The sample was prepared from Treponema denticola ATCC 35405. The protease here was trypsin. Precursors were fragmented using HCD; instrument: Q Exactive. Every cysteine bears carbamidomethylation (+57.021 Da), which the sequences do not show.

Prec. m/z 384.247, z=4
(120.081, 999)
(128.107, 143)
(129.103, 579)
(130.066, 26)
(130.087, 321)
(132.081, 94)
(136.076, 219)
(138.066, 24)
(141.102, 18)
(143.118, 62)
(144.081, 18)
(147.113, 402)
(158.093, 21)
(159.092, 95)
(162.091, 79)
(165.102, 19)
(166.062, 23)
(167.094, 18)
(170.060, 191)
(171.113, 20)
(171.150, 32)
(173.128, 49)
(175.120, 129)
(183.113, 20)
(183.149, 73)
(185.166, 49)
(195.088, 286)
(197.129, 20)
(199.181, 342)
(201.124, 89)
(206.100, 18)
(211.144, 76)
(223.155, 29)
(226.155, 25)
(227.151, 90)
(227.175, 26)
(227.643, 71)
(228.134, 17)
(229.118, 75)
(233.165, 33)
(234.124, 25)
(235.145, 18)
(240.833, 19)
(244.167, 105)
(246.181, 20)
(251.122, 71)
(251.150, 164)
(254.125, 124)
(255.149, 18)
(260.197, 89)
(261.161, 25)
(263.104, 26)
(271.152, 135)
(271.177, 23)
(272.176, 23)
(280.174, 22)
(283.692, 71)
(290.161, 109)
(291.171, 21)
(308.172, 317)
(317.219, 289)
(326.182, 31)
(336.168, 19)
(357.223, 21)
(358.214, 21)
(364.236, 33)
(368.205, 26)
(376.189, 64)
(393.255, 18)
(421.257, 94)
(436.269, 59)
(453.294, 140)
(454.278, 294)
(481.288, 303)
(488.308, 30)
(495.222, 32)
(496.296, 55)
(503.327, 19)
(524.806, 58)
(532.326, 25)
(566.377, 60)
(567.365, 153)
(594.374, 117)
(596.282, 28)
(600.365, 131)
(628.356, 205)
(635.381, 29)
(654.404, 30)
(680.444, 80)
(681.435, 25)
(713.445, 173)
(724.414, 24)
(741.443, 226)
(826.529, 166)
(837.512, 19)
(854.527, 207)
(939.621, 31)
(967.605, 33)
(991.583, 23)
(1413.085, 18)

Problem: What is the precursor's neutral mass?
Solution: The calculation (m/z − 1.00728) × 4 returns 1532.959 Da.

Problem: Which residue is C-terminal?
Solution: It is lysine (K).

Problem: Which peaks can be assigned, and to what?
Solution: 120.081 (imm. F), 129.103 (y1-H2O), 130.087 (y1-NH3), 147.113 (y1), 199.181 (a2), 227.175 (b2), 227.643 (y4++), 260.197 (y2), 308.172 (int. LHG), 317.219 (y3), 358.214 (int. PLF), 364.236 (int. LLH), 368.205 (int. NRP), 421.257 (int. LLHG), 436.269 (y4-H2O), 454.278 (y4), 481.288 (int. INRP), 566.377 (a5), 567.365 (y5), 594.374 (b5), 654.404 (y11++), 680.444 (y6), 826.529 (a7), 854.527 (b7), 939.621 (a8), 967.605 (b8)

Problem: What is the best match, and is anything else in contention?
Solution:
1) LINRPLFLLHGIK, probability 0.95

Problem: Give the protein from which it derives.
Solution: Peptidase S9 prolyl oligopeptidase catalytic domain-containing protein (TDE_0192, Q73R99), residues 188 to 200.

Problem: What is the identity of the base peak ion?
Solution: Ion: imm. F. m/z: 120.081. Corresponds to the immonium ion of phenylalanine.